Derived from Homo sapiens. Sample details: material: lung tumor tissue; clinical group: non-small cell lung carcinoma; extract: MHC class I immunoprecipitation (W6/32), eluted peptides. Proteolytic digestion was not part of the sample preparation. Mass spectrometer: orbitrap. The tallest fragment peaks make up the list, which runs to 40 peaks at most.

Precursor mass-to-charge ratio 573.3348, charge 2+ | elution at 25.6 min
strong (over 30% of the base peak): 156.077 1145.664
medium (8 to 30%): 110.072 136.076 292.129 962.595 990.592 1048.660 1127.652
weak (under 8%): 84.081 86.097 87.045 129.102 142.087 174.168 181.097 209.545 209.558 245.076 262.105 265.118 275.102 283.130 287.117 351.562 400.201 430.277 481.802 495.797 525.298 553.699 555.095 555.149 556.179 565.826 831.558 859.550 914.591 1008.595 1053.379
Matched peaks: immonium K-17 84.081, immonium L/I 86.097, immonium H 110.072, immonium Y 136.076, y1 156.077, y2 287.117, y3 400.201, b7^2 430.277, b8^2 495.797, a7 831.558, b7 859.550, a8 962.595, b8 990.592, p 1145.664
First choice: KRYGKILMH
Match probability: 0.90
PTMs: none
Elemental formula: C52H88N16O11S
Theoretical neutral mass: 1144.6539 Da
Error: +1.0 ppm
Intensity explained: 70%
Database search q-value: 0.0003
Protein's organism: Homo sapiens